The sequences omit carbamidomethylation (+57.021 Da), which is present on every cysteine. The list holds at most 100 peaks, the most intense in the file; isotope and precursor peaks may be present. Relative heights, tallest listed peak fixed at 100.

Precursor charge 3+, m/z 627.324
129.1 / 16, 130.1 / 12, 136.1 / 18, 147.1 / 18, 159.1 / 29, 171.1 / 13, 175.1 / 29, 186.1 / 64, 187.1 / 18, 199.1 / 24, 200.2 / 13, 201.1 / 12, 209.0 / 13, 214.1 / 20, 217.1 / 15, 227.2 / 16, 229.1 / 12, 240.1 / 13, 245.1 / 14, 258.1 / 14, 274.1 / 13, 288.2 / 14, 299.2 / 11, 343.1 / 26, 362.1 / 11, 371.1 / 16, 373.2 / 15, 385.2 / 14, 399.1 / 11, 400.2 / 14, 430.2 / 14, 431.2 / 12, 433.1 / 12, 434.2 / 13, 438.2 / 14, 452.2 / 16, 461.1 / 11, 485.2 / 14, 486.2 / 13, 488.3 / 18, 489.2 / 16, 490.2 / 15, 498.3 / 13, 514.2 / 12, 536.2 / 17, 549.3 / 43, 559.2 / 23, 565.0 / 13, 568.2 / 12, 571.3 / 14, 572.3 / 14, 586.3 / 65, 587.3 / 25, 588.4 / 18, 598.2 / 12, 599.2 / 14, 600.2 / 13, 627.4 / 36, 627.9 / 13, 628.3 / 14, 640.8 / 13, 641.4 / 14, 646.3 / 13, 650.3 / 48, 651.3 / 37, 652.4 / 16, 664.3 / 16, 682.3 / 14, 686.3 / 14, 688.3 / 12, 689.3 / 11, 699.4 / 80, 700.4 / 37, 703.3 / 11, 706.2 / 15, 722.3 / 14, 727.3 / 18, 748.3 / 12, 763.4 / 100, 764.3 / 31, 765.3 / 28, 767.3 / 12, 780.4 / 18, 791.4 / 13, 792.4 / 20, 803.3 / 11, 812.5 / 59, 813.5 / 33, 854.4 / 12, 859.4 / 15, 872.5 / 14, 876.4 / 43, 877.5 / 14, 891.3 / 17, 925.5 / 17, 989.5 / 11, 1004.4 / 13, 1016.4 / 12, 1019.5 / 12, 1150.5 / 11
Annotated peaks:
- y1+, 175.1
- a2+, 186.1
- b2+, 214.1
- y2+, 288.2
- b3+, 343.1
- y4+, 549.3
- y5+, 650.3
- b6-H2O+, 688.3
- y6+, 763.4
- y6+ isotope, 764.3
- y7-NH3+, 859.4
- y7+, 876.4
- y7+ isotope, 877.5
- b8+, 891.3
- y8+, 989.5
- b9+, 1004.4
Candidates:
#1 NVEFSEGQIILTNM[Oxidation]LR, 0.99
Elemental formula: C81H134N22O27S | Backbone bonds with an ion: 9 of 15 | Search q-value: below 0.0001 | From protein: Lipocalin-like domain-containing protein (Tery_3823, Q10Y07) | Location: 135-150 | Taxon: Trichodesmium erythraeum | Order not fixed by the main ion series: N1-V2, F4-Q8, N13-M14

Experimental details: Sample organism: Trichodesmium erythraeum IMS101. Conditions of this sample: strain: IMS101. Cleaved with trypsin. Which instrument? Orbitrap Fusion. The fragment scans are low resolution (about ±0.5 m/z).